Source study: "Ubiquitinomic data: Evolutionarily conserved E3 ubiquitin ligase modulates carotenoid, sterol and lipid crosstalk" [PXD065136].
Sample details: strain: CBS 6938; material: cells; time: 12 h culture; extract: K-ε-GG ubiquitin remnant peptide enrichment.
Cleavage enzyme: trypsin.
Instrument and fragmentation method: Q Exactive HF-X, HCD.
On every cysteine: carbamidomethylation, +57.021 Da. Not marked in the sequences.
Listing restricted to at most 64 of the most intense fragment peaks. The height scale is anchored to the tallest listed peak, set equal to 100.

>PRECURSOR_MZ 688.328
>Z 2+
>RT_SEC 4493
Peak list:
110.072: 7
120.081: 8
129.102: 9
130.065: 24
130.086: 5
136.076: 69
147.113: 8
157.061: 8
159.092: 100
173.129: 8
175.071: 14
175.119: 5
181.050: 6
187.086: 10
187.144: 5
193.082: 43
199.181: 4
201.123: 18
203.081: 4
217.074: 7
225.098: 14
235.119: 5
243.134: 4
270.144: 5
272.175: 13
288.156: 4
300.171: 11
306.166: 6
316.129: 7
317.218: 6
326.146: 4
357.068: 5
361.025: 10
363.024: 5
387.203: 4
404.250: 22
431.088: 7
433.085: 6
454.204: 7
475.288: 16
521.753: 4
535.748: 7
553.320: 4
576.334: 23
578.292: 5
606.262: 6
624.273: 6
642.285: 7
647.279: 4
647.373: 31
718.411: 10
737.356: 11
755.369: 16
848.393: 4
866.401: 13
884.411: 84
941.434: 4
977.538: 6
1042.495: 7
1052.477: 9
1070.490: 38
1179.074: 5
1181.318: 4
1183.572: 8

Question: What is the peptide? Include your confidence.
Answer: SHTQSTLEWLSS
Match probability: 99%
Could also be: none in contention

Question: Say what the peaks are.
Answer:
110.072,imm(H)
159.092,imm(W)
173.129,internal LS-CO
175.071,y2-H2O
193.082,y2
201.123,internal LS
225.098,b2
243.134,internal LE
272.175,internal WL-CO
288.156,y3-H2O
300.171,internal WL
306.166,y3
316.129,internal EW
326.146,b3
387.203,internal WLS
454.204,b4
535.748,b9^2
624.273,b6-H2O
642.285,b6
737.356,b7-H2O
755.369,b7
866.401,b8-H2O
884.411,b8
1042.495,a9
1052.477,b9-H2O
1070.490,b9
1183.572,b10

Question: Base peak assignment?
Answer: The signal at m/z 159.092 is annotated imm(W): the immonium ion of tryptophan.

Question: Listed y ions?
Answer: y2 and y3.

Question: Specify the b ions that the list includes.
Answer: b2, b3, b4, b6, b7, b8, b9 and b10.

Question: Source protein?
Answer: Pyruvate kinase (A0A0F7SM74), residues 6 to 17.